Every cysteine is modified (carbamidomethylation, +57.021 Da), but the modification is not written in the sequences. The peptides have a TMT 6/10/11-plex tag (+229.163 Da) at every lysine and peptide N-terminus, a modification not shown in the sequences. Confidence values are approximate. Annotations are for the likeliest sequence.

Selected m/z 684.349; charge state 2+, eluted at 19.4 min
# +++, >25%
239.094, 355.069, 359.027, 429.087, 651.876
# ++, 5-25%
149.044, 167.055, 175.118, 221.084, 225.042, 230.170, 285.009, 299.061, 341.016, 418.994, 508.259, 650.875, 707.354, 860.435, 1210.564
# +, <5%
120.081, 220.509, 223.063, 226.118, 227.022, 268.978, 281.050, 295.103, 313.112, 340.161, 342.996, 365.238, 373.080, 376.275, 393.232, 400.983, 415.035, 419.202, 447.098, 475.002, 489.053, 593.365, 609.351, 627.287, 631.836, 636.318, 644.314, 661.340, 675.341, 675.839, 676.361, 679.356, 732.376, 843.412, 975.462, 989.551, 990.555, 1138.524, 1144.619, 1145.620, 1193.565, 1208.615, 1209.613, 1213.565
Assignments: y(1)+ +R = 175.118; y(5)+ = 661.340; y(6)+ +A = 732.376; y(7)+ +Q = 860.435; y(8)+ +D = 975.462; b(1)+ +Y = 393.232; b(2)+ +D = 508.259; b(3)+ +Q = 636.318; b(4)+ +A = 707.354; b(8)+ = 1193.565; y(3)-NH3+ = 419.202; y(5)-NH3+ = 644.314; y(7)-NH3+ = 843.412; a(1)+ = 365.238; a(4)+ = 679.356; p-H2O++ = 675.341; p-NH3++ = 675.839; immonium F = 120.081; intact tag = 230.170
Candidate: YDQAPQNFR
Posterior probability: 0.75
Competing matches: something else (0.25)
Neutral mass: 1366.683 Da

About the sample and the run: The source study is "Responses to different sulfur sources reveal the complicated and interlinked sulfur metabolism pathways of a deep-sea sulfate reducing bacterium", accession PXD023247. The sample under study is from Oceanidesulfovibrio marinus. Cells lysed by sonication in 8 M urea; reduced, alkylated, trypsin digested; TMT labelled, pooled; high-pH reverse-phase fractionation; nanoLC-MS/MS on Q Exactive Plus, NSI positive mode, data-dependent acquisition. Proteins were subjected to digestion with trypsin. The spectra come from Q Exactive Plus, and fragmentation was by HCD.